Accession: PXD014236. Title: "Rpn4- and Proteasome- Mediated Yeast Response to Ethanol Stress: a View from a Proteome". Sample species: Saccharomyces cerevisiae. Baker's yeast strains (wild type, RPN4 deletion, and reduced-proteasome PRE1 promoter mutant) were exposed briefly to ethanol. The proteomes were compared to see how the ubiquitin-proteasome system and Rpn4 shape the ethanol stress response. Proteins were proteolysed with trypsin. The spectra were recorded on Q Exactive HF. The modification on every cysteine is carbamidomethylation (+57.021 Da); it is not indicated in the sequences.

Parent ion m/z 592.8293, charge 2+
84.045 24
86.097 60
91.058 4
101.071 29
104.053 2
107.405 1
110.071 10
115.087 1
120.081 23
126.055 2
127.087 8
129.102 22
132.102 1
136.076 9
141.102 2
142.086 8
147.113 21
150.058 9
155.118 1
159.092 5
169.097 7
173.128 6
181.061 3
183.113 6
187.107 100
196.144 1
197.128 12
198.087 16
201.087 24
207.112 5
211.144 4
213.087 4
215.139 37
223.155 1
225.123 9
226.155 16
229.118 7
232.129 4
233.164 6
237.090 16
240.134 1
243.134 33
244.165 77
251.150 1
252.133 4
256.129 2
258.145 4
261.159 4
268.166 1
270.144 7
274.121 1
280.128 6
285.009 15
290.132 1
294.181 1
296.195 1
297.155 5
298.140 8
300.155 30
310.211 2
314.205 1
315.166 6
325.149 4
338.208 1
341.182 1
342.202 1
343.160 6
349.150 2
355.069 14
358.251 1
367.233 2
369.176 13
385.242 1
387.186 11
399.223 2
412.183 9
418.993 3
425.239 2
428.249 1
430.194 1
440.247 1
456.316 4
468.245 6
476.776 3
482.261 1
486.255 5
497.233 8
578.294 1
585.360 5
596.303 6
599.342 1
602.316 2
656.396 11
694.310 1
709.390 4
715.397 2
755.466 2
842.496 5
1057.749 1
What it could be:
  DVQSVAEVLPK (confidence 99%)
Theoretical neutral mass: 1183.6449 Da
Mass error: -0.7 ppm
Intensity explained: 52%
Bonds covered: 7 of 10
Protein match: Tryptophan synthase (TRP5, P00931)
Residues: 680-690
Species: Saccharomyces cerevisiae
Measured neutral mass: 1183.644 Da
Peak annotations:
a2	187.107
y2	244.165
L/I immonium	86.097
int VAE	300.155
Q immonium	101.071
E-H2O immonium	84.045
y1-H2O	129.102
y1	147.113
y2-H2O	226.155
y6	656.396
int SVAE	387.186
b4-H2O	412.183
b3	343.160
a3	315.166
y5	585.360
y8	842.496
b3-H2O	325.149
int SVA	258.145
y4	456.316
y9-H2O²⁺	476.776
int VAEV	399.223
y7	755.466
int VLP	310.211
int EVL	342.202
int SVA-H2O	240.134
b4	430.194